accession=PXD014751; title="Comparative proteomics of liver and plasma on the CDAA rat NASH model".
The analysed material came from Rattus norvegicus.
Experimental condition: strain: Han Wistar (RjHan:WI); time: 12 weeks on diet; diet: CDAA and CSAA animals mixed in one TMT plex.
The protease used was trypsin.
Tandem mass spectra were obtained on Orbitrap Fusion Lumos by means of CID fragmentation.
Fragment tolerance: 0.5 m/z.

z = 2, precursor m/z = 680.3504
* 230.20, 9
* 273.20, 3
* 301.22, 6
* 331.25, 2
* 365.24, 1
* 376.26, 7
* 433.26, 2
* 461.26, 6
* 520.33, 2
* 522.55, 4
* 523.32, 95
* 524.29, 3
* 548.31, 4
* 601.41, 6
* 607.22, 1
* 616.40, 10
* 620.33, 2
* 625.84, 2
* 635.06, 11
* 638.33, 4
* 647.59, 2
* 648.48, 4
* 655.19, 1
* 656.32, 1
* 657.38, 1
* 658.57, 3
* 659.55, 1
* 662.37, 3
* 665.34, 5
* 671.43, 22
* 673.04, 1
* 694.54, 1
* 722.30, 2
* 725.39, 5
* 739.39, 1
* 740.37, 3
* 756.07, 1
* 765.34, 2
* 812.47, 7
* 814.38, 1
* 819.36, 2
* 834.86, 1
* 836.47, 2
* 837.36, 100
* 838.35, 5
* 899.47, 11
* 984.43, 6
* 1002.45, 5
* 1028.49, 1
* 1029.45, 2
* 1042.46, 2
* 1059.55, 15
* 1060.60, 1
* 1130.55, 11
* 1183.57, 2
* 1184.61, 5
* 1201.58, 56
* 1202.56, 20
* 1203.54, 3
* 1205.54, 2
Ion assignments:
376.26	y(1)
523.32	y(2)
638.33	y(3)
725.39	y(4)
812.47	y(5)
899.47	y(6)
1059.55	y(7)
301.22	b(1)
461.26	b(2)
548.31	b(3)
722.30	b(5)
837.36	b(6)
984.43	b(7)
1042.46	y(7)-NH3
819.36	b(6)-H2O
273.20	a(1)
433.26	a(2)
520.33	a(3)
671.43	parent-H2O^2+
524.29	y(2) iso1
838.35	b(6) iso1
1060.60	y(7) iso1
Ranked matches:
1) [+229.1629]-AC[+57.0215]SSSDFK[+229.1629] (confidence 99%)
Formula: C52[13C]8H96N12[15N]2O19S
Calculated monoisotopic mass: 1358.6906 Da
Mass error: -3.2 ppm
Share of listed intensity explained: 62%
Protein: Complement component C7 (C7, A0ABK0M8W6)
Position in protein: 315-322
Order not shown by the fragments: none